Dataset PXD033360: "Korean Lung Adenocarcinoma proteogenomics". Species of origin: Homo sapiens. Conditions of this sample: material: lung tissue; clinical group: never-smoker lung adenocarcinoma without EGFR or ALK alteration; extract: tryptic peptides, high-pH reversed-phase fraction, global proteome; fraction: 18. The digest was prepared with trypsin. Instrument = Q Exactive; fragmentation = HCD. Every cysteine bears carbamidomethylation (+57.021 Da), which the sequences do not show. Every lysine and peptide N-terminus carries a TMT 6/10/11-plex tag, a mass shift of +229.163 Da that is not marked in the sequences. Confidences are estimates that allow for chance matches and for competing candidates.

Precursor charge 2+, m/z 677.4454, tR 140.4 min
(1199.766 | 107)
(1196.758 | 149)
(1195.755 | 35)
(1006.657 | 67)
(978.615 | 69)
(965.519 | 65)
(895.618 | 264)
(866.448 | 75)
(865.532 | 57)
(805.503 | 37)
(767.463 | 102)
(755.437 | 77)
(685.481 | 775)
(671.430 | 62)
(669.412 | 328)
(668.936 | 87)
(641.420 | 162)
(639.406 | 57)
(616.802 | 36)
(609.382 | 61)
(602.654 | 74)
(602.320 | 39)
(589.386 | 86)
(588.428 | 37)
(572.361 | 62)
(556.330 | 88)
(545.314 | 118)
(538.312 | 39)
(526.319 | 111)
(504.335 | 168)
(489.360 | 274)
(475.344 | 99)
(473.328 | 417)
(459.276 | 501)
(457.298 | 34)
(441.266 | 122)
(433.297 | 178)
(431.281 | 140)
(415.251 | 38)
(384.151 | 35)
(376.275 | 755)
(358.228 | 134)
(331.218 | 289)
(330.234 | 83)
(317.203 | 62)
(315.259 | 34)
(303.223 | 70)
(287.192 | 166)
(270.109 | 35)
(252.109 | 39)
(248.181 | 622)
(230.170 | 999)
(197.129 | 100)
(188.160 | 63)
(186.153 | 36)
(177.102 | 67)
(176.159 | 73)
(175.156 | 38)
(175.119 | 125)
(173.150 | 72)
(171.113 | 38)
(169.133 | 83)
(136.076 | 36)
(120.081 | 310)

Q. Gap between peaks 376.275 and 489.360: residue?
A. Taking the difference yields 113.085, in agreement with leucine or isoleucine (L/I), residue mass 113.084.

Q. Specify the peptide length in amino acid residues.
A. 8 residues long.

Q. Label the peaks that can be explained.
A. [(376.28, "y1"), (489.36, "y2"), (588.43, "y3"), (685.48, "y4"), (895.62, "y6"), (331.22, "b1"), (459.28, "b2"), (556.33, "b3"), (669.41, "b4"), (865.53, "b6"), (978.62, "b7"), (1006.66, "y7-NH3"), (441.27, "b2-H2O"), (303.22, "a1"), (431.28, "a2"), (641.42, "a4"), (668.94, "p-NH3++"), (169.13, "int(PV-CO)"), (197.13, "int(PV)"), (230.17, "intact tag")]

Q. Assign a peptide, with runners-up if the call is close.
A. TQPIPVLK
Confidence: 99%

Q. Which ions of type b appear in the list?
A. b1, b2, b3, b4, b6 and b7.

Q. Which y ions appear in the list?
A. y1, y2, y3, y4 and y6.